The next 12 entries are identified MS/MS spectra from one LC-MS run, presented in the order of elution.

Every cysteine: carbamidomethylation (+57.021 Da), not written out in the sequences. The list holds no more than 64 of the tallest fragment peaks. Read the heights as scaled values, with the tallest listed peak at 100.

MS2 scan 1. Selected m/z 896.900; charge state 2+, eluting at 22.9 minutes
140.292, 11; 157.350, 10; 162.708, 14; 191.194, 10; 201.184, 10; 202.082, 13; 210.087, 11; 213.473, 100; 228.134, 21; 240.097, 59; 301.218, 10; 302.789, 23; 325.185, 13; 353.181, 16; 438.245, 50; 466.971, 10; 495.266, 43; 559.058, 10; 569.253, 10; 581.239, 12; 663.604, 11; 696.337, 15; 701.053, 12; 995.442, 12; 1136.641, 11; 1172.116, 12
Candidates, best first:
- (-17.03)-QQINSNNNSNSNGPGHK (prob. 90%)
Observed mass: 1791.785 Da
Fragment annotation: 240.097: b(2) | 325.185: a(3) | 353.181: b(3) | 438.245: y(4) | 495.266: y(5) | 696.337: y(7)

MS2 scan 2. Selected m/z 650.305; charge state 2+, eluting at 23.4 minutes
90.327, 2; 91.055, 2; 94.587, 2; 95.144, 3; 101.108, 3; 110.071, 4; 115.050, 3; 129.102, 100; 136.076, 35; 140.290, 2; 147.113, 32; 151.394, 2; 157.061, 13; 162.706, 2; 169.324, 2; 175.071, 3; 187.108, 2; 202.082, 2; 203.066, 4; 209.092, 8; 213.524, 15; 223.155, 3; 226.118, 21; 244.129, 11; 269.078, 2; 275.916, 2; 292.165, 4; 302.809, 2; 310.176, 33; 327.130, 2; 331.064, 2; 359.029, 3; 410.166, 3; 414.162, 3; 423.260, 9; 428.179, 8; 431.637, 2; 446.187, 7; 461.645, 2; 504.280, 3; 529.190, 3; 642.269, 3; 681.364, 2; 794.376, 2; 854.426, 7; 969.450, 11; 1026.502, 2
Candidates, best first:
- SDKDSNETLYK (prob. 99%)
Observed mass: 1298.595 Da
Fragment annotation: 101.108: Imm-K | 129.102: y(1)-H2O | 136.076: Imm-Y | 147.113: y(1) | 175.071: a(2) | 203.066: b(2) | 292.165: y(2)-H2O | 310.176: y(2) | 423.260: y(3) | 428.179: b(4)-H2O | 446.187: b(4) | 854.426: y(7) | 969.450: y(8)

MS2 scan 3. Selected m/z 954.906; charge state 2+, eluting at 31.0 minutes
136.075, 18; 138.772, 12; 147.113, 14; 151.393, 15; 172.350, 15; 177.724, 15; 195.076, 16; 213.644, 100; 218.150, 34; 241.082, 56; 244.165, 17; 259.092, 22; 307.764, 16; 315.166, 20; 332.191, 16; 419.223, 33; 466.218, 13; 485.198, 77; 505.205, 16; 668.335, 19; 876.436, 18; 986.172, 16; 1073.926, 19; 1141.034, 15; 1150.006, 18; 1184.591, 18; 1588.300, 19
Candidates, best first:
- EEEYDETHETNISNAK (prob. 90%)
Observed mass: 1907.797 Da
Fragment annotation: 136.075: Imm-Y | 147.113: y(1) | 218.150: y(2) | 241.082: b(2)-H2O | 259.092: b(2) | 315.166: y(3)-NH3 | 332.191: y(3) | 419.223: y(4) | 876.436: y(8)

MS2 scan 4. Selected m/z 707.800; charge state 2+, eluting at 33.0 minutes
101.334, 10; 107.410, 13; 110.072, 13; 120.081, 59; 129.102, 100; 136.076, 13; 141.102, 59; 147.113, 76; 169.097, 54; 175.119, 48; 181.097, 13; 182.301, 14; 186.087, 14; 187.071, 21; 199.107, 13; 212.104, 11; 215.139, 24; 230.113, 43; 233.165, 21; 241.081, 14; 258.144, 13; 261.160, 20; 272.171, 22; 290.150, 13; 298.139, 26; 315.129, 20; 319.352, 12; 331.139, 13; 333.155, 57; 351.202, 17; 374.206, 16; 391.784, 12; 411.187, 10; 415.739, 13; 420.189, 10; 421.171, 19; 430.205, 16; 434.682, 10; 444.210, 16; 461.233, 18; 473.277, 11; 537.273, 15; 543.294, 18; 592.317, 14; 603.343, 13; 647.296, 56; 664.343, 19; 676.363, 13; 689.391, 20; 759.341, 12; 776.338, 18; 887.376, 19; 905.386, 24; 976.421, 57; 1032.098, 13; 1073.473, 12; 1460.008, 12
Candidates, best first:
- (-17.03)-QETPAEEGEQGEK (prob. 99%)
Observed mass: 1413.585 Da
Fragment annotation: 129.102: y(1)-H2O | 147.113: y(1) | 241.081: b(2) | 258.144: y(2)-H2O | 298.139: internal PAE | 315.129: internal GEQ | 421.171: b(4)-H2O | 444.210: y(4)-NH3 | 461.233: y(4) | 647.296: y(6) | 776.338: y(7) | 887.376: y(8)-H2O | 905.386: y(8) | 976.421: y(9) | 1073.473: y(10)

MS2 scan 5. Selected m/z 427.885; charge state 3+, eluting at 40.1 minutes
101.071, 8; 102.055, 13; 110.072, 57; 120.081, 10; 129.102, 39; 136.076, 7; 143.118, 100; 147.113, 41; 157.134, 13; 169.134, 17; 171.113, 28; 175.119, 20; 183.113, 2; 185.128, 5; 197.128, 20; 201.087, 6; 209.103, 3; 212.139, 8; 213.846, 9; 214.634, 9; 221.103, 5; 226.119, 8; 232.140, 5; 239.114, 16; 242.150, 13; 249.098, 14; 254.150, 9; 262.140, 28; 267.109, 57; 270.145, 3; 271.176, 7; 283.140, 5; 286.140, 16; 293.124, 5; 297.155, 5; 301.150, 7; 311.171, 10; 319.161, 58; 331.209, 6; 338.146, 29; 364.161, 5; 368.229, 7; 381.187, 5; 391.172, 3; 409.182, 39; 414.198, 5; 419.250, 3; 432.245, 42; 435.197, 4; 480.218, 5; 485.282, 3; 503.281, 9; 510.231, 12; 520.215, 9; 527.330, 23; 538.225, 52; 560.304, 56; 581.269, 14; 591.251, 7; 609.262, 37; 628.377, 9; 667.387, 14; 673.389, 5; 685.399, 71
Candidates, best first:
- HEAAEALGALGDK (prob. 99%)
Observed mass: 1280.633 Da
Fragment annotation: 102.055: Imm-E | 110.072: Imm-H | 129.102: y(1)-H2O | 143.118: internal LG-CO | 147.113: y(1) | 157.134: internal AL-CO | 171.113: internal LG | 185.128: internal AL | 201.087: internal EA | 239.114: a(2) | 242.150: internal ALG | 249.098: b(2)-H2O | 262.140: y(2) | 267.109: b(2) | 286.140: internal LGD | 301.150: y(3)-H2O | 319.161: y(3) | 338.146: b(3) | 381.187: a(4) | 391.172: b(4)-H2O | 409.182: b(4) | 432.245: y(4) | 503.281: y(5) | 510.231: a(5) | 520.215: b(5)-H2O | 538.225: b(5) | 560.304: y(6) | 581.269: a(6) | 591.251: b(6)-H2O | 609.262: b(6) | 673.389: y(7)

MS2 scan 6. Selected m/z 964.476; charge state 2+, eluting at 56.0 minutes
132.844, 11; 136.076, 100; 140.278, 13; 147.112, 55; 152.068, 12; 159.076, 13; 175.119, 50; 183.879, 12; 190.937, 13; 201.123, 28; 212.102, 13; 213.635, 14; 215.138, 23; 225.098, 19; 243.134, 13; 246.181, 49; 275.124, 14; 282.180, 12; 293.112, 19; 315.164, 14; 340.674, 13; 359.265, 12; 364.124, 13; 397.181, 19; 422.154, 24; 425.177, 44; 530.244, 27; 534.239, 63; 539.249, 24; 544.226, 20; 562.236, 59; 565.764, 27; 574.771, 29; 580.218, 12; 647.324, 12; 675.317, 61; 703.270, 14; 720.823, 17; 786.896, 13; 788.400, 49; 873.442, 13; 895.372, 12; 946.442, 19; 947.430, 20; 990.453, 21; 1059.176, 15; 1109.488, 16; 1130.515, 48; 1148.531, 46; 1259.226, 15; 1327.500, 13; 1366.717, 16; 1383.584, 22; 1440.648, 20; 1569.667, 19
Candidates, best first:
- ATDHHLLSDSAYEELVK (prob. 99%)
Observed mass: 1926.937 Da
Fragment annotation: 136.076: Imm-Y | 147.112: y(1) | 159.076: internal SA | 201.123: internal LS | 215.138: internal EL-CO | 243.134: internal EL | 246.181: y(2) | 275.124: internal HH | 293.112: internal YE | 359.265: y(3) | 397.181: a(4) | 422.154: internal YEE | 425.177: b(4) | 530.244: b(10)-H2O²⁺ | 534.239: a(5) | 539.249: b(10)²⁺ | 544.226: b(5)-H2O | 562.236: b(5) | 565.764: b(11)-H2O²⁺ | 574.771: b(11)²⁺ | 647.324: a(6) | 675.317: b(6) | 720.823: b(13)²⁺ | 788.400: b(7) | 990.453: b(9) | 1130.515: b(11)-H2O | 1148.531: b(11) | 1366.717: y(12) | 1440.648: b(13) | 1569.667: b(14)

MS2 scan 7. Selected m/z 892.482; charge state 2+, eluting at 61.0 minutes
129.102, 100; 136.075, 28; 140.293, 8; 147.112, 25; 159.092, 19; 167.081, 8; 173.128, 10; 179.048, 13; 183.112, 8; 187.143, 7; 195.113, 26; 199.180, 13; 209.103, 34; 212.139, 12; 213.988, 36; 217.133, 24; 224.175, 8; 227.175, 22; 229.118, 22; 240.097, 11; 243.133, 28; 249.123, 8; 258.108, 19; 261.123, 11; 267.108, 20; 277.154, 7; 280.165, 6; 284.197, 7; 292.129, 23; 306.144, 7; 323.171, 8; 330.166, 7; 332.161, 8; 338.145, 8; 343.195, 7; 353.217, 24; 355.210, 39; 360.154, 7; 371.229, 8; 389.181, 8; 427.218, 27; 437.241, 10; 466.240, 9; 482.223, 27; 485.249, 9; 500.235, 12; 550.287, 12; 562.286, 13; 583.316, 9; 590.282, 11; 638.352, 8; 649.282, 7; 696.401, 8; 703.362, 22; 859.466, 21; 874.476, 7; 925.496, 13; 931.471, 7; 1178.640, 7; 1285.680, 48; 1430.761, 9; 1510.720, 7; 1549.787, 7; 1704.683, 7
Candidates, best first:
- KLEQPSLEYLVEHAK (prob. 99%)
Observed mass: 1782.949 Da
Fragment annotation: 129.102: y(1)-H2O | 136.075: Imm-Y | 147.112: y(1) | 224.175: b(2)-H2O | 330.166: internal SLE | 338.145: internal EHA | 353.217: b(3)-H2O | 355.210: y(3) | 371.229: b(3) | 427.218: internal PSLE | 466.240: y(4)-H2O | 583.316: y(5) | 590.282: internal PSLEY | 696.401: y(6) | 703.362: internal PSLEYL | 859.466: y(7) | 925.496: b(8) | 1285.680: y(11) | 1549.787: b(13)-NH3

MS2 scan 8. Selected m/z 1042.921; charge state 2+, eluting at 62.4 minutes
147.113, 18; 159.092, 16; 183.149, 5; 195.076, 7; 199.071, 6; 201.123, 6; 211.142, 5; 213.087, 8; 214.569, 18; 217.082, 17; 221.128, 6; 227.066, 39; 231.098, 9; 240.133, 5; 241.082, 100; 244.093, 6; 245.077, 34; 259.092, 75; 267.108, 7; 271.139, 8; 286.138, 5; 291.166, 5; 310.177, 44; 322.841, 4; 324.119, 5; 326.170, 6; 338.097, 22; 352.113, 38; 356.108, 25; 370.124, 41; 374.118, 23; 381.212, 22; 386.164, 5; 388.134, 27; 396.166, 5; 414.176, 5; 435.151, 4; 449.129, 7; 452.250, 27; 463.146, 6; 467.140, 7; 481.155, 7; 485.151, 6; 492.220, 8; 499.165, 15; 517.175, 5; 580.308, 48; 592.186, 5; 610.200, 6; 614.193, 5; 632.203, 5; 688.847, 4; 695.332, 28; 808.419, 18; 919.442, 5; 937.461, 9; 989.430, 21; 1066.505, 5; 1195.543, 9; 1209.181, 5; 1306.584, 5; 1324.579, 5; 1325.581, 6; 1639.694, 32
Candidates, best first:
- EDEEEEEEEELDGAAAYK (prob. 99%)
Observed mass: 2083.827 Da
Fragment annotation: 147.113: y(1) | 217.082: a(2) | 227.066: b(2)-H2O | 231.098: internal EE-CO | 241.082: internal EE-H2O | 244.093: internal DGA | 245.077: b(2) | 259.092: internal EE | 271.139: internal GAAA | 286.138: internal LDG | 310.177: y(2) | 356.108: b(3)-H2O | 370.124: internal EEE-H2O | 374.118: b(3) | 381.212: y(3) | 388.134: internal EEE | 452.250: y(4) | 485.151: b(4)-H2O | 517.175: internal EEEE | 580.308: y(6) | 614.193: b(5)-H2O | 632.203: b(5) | 695.332: y(7) | 808.419: y(8) | 919.442: y(9)-H2O | 937.461: y(9) | 1066.505: y(10) | 1195.543: y(11) | 1306.584: y(12)-H2O | 1324.579: y(12) | 1325.581: y(12) isotope

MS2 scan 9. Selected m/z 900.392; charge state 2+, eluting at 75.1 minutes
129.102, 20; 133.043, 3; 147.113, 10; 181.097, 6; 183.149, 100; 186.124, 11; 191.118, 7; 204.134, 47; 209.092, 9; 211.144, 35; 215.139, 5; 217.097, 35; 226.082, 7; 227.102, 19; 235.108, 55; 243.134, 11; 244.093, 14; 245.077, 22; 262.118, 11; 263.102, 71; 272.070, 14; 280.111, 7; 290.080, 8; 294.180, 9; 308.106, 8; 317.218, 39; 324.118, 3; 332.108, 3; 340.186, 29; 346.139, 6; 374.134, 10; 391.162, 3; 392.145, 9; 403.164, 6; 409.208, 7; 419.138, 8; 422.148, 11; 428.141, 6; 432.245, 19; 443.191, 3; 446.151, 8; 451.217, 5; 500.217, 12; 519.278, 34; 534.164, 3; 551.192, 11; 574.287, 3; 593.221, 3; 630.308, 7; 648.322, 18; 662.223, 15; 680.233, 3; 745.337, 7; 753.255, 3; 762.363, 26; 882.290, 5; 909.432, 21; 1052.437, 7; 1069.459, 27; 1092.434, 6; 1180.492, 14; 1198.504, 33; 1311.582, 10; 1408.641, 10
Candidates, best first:
- FDEPIECFNESDLGK (prob. 99%)
Observed mass: 1798.769 Da
Fragment annotation: 129.102: y(1)-H2O | 133.043: Imm-C(cam) | 147.113: y(1) | 183.149: internal PI-CO | 186.124: y(2)-H2O | 204.134: y(2) | 209.092: internal EP-H2O | 211.144: internal PI | 215.139: internal IE-CO | 226.082: internal NE-H2O | 227.102: internal EP | 235.108: a(2) | 243.134: internal IE | 244.093: internal NE | 245.077: internal DE | 262.118: internal FN | 263.102: b(2) | 272.070: internal EC-H2O | 280.111: internal CF-CO | 290.080: internal EC | 308.106: internal CF | 317.218: y(3) | 332.108: internal ESD | 340.186: internal EPI | 374.134: b(3)-H2O | 391.162: internal FNE | 392.145: b(3) | 403.164: internal IEC | 422.148: internal CFN | 432.245: y(4) | 446.151: internal NESD | 500.217: internal PIEC | 519.278: y(5) | 551.192: internal ECFN | 630.308: y(6)-H2O | 648.322: y(6) | 745.337: y(7)-NH3 | 762.363: y(7) | 909.432: y(8) | 1052.437: y(9)-NH3 | 1069.459: y(9) | 1180.492: y(10)-H2O | 1198.504: y(10) | 1311.582: y(11) | 1408.641: y(12)

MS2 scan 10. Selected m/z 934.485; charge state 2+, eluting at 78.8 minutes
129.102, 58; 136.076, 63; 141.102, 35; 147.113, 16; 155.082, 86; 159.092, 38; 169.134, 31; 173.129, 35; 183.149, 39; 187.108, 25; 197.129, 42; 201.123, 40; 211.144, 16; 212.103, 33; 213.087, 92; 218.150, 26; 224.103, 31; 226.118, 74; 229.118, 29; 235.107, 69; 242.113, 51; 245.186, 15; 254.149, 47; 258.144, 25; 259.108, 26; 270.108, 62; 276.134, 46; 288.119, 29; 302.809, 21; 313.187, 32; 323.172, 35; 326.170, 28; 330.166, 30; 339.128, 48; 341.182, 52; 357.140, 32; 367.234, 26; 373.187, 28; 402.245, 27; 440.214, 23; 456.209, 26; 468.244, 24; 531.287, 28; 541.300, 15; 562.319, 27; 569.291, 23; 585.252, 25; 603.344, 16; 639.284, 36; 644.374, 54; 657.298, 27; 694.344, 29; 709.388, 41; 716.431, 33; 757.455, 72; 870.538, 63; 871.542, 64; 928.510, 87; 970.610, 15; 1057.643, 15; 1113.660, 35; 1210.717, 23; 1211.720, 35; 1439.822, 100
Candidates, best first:
- LPDGSVEELPDLNTGIAK (prob. 90%)
Observed mass: 1866.955 Da
Fragment annotation: 129.102: y(1)-H2O | 147.113: y(1) | 183.149: a(2) | 201.123: y(2)-NH3 | 211.144: b(2) | 218.150: y(2) | 326.170: b(3) | 541.300: a(6) | 569.291: b(6) | 603.344: y(6) | 716.431: y(7) | 928.510: y(9)

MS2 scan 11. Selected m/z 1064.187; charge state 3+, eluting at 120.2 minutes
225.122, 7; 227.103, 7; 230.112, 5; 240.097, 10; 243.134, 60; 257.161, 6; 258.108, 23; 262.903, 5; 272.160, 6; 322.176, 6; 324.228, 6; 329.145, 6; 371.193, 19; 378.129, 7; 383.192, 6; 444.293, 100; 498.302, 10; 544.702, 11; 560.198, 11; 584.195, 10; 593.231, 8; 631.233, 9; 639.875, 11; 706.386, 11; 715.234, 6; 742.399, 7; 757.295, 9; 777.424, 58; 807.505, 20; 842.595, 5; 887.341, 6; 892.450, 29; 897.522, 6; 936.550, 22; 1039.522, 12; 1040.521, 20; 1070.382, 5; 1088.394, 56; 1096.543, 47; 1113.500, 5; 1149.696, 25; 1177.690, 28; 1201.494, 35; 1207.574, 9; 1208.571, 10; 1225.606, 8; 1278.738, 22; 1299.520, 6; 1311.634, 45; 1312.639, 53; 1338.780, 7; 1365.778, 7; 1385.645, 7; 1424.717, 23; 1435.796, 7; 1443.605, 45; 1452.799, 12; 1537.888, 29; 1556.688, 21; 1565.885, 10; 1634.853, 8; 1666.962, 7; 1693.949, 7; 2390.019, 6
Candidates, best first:
- LEIPEFMHDESDIPILSQGFDAFDGLVR (prob. 90%)
Observed mass: 3189.539 Da
Fragment annotation: 225.122: b(2)-H2O | 227.103: internal PE | 243.134: b(2) | 257.161: y(2)-NH3 | 324.228: internal IPI | 444.293: y(4) | 706.386: y(6) | 757.295: internal PEFMHD | 777.424: y(7) | 892.450: y(8) | 1039.522: y(9) | 1096.543: y(10) | 1207.574: b(21)²⁺ | 1311.634: y(12) | 1312.639: y(12) isotope | 1424.717: y(13) | 1443.605: b(12) | 1556.688: b(13) | 1634.853: y(15)

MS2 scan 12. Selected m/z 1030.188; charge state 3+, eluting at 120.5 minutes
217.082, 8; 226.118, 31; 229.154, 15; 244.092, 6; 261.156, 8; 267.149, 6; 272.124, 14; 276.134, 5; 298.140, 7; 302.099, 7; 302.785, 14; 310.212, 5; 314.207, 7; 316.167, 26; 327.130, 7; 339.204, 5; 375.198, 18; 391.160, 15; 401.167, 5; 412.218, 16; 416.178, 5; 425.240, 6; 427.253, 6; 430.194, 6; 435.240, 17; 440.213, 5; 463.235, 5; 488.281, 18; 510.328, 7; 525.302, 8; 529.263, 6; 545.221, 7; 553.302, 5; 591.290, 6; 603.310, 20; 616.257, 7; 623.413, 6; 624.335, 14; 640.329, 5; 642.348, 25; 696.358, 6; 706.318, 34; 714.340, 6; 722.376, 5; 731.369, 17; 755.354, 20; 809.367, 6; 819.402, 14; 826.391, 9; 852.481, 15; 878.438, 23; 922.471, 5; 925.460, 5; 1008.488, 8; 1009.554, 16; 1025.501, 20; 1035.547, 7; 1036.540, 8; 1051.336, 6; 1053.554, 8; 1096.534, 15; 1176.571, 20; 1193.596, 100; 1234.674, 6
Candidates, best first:
- ILAENTPISNIDDAVDTLPAFFQDLNNK (prob. 90%)
Observed mass: 3087.542 Da
Fragment annotation: 217.082: internal DT | 244.092: internal EN | 261.156: y(2) | 276.134: internal FQ | 302.099: internal DDA | 316.167: internal PAF | 375.198: y(3) | 391.160: internal FQD | 401.167: internal DDAV | 412.218: internal PISN | 416.178: internal AENT | 427.253: b(4) | 430.194: internal SNID | 463.235: internal PAFF | 488.281: y(4) | 525.302: internal PISNI | 591.290: internal PAFFQ | 603.310: y(5) | 624.335: b(6)-H2O | 640.329: internal PISNID | 642.348: b(6) | 706.318: internal PAFFQD | 714.340: y(6)-NH3 | 722.376: b(7)-NH3 | 731.369: y(6) | 852.481: b(8) | 878.438: y(7) | 1008.488: y(8)-NH3 | 1025.501: y(8) | 1035.547: b(10)-H2O | 1036.540: b(10)-NH3 | 1053.554: b(10) | 1096.534: y(9) | 1176.571: y(10)-NH3 | 1193.596: y(10)

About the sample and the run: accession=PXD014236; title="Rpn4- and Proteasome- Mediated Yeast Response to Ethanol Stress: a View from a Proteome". The sample comes from Saccharomyces cerevisiae. Conditions of this sample: medium: YPD. Peptides were generated by digestion with trypsin. MS used: Q Exactive HF.